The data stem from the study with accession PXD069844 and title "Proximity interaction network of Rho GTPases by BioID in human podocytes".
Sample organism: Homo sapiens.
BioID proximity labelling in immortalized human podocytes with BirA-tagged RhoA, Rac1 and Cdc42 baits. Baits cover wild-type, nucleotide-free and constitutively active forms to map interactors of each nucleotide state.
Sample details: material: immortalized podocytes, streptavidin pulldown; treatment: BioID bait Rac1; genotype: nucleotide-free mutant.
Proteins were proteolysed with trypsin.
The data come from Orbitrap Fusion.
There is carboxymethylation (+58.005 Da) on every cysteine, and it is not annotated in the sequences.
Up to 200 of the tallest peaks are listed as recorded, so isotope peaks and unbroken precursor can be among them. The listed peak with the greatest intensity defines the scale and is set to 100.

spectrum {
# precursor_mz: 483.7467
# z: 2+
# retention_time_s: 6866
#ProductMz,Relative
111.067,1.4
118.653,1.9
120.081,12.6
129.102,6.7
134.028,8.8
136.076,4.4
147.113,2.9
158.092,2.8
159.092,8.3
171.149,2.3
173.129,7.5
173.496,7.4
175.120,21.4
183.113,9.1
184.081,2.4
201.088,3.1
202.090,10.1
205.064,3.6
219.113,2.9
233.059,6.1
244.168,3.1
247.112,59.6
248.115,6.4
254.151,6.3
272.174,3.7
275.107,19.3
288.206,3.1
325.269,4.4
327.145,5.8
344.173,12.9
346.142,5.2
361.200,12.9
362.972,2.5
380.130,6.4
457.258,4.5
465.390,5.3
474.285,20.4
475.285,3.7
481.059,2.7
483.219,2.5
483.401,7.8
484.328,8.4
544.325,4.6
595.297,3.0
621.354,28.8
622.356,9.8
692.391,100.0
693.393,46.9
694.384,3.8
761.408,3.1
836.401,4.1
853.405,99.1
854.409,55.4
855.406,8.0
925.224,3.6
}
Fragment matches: [(120.081, "imm F"), (158.092, "y1-NH3+"), (159.092, "imm W"), (175.120, "y1+"), (205.064, "internal CA-CO"), (219.113, "internal AF"), (233.059, "internal CA"), (247.112, "a2+"), (248.115, "a2+ iso1"), (275.107, "b2+"), (344.173, "y2-NH3+"), (346.142, "b3+"), (361.200, "y2+"), (380.130, "internal CAF"), (457.258, "y3-NH3+"), (474.285, "y3+"), (475.285, "y3+ iso1"), (621.354, "y4+"), (622.356, "y4+ iso1"), (692.391, "y5+"), (693.393, "y5+ iso1"), (853.405, "y6+"), (854.409, "y6+ iso1"), (855.406, "y6+ iso2")]
ID: ICAFLWR (prob. 99%)
Modifications: only the fixed ones | Chemical formula: C46H67N11O10S | Calculated monoisotopic mass: 965.4793 Da | Bond coverage: 6 of 6 | Protein: Actin filament-associated protein 1-like 2 (AFAP1L2, Q8N4X5) | Species: Homo sapiens | Neutral mass: 965.479 Da